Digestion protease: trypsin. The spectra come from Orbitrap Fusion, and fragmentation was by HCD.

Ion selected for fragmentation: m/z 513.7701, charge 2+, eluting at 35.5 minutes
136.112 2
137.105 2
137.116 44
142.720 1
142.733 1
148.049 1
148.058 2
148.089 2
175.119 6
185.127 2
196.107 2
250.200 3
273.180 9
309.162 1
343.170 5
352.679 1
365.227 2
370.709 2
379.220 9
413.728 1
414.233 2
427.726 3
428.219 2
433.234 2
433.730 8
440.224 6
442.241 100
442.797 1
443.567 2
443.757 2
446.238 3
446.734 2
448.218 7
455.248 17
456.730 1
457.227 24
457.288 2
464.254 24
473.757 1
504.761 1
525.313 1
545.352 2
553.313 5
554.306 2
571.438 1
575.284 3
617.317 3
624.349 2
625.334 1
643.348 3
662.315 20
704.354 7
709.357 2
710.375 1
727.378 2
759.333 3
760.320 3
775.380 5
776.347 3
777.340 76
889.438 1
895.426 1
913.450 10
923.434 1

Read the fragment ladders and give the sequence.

Precursor record: m/z 513.7701 | charge 2+ | neutral mass 1025.526 Da.

y-ion ladder, read starting at the C-terminus, from H2O plus a proton (19.018):
y1 185.127: +166.109 = R(+10.01)
y3 446.238: +261.111 = tentatively F + N, order unknown
y4 575.284: +129.046 = E
y5 662.315: +87.031 = S
y6 777.340: +115.025 = D
y7 913.450: +136.110 = K(+8.01)
From the end of the y ladder to the whole peptide (MH+): 113.08 = L/I

Here is the b series, read from the N-terminus and starting from a proton (1.007):
b 250.200: +249.193 = a gap of unknown composition
b 365.227: +115.027 = D

That gives LK[+8.0142]DSE[261.111 Da]R[+10.0083]; these steps do not settle the rest. L = Leu or Ile.

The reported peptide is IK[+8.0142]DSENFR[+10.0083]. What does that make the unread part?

The gap of 261.111 is NF, calculated 261.111.
The peptide's calculated mass is 1025.526 Da.

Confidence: confident, 99%
Ions assigned:
m/z 185.127: y1
m/z 250.200: b2
m/z 365.227: b3
m/z 446.238: y3
m/z 457.227: y7(2+)
m/z 504.761: prec-H2O(2+)
m/z 575.284: y4
m/z 662.315: y5
m/z 759.333: y6-H2O
m/z 760.320: y6-NH3
m/z 777.340: y6
m/z 913.450: y7